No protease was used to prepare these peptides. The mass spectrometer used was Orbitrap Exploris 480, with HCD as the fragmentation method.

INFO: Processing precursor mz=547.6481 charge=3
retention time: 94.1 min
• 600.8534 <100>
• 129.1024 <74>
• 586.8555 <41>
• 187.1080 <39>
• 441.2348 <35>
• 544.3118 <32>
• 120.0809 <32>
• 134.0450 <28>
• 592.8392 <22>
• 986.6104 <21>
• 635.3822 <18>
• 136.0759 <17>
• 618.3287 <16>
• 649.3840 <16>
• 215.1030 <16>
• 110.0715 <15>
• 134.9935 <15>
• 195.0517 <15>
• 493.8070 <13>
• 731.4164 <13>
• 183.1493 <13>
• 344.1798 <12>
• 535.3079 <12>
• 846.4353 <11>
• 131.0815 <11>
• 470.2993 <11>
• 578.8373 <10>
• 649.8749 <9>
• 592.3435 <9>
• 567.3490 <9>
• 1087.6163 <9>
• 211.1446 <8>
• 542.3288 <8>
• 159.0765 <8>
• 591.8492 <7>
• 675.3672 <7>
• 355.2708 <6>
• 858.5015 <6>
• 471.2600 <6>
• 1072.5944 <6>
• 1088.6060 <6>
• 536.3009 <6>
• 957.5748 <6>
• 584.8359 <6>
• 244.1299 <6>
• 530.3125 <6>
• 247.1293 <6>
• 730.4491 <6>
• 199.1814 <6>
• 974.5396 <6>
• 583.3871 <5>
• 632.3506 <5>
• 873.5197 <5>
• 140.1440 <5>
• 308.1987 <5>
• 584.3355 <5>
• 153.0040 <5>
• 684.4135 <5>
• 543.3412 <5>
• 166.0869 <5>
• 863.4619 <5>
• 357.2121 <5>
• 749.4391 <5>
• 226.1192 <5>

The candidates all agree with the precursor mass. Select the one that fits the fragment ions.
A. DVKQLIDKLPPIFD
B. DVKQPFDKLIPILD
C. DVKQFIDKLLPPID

Pick C, DVKQFIDKLLPPID. Ion types: b and y; matched: 5 for A, 7 for B and 15 for C.

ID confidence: secure, 99%
Identified fragments: 120.0809 -> immonium F; 134.0450 -> y1; 183.1493 -> int. LP-CO; 187.1080 -> a2; 211.1446 -> int. LP; 215.1030 -> b2; 244.1299 -> int. DK; 247.1293 -> y2; 308.1987 -> int. LPP; 344.1798 -> y3; 355.2708 -> int. KLL; 357.2121 -> int. IDK; 441.2348 -> y4; 470.2993 -> int. IDKL; 471.2600 -> b4; 535.3079 -> b9-H2O^2; 544.3118 -> b9^2; 591.8492 -> b10-H2O^2; 592.3435 -> b10-NH3^2; 600.8534 -> b10^2; 618.3287 -> b5; 649.3840 -> b11^2; 649.8749 -> y11^2; 731.4164 -> b6; 846.4353 -> b7; 974.5396 -> b8; 1087.6163 -> b9